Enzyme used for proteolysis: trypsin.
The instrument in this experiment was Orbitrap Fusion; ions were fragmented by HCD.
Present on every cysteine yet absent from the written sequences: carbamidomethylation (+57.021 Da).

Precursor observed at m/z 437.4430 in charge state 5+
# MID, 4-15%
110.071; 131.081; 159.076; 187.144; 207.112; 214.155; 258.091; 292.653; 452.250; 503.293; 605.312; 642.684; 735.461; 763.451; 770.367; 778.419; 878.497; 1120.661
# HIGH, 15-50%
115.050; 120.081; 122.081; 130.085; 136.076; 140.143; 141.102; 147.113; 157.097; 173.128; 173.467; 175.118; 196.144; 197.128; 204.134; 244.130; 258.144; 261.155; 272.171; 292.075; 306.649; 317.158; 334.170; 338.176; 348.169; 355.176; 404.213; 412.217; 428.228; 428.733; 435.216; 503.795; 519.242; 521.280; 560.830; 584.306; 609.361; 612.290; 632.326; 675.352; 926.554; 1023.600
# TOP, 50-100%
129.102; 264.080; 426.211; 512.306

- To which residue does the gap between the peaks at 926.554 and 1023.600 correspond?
  The residue mass of proline (P) is 97.053, which matches the gap of 97.046.

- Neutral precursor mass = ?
  2182.179 Da [(m/z − 1.00728) × 5].

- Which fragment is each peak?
  y1 +K (147.11), y2 +N (261.16), y2++ (131.08), y7 (926.55), y8 +P (1023.60), y8++ (512.31), y9 +P (1120.66), y9++ (560.83), y10++ +P (609.36), y16+++ (642.68), b2 +VG (157.10), b3 +T (258.14), b8++ (435.22), y1-NH3 (130.09), y2-NH3 (244.13), y8-NH3++ (503.80), b8-H2O++ (426.21), a2 (129.10), int PTRPC (612.29), int PGK(+114.04)RPI (763.45)

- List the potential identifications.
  {"VGTPTRPCPPPPGK(+114.04)RPINK": 0.99}

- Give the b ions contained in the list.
  b2, b3 and b8.

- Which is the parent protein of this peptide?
  Epidermal growth factor receptor substrate 15 (Eps15, P42567), residues 777 to 795.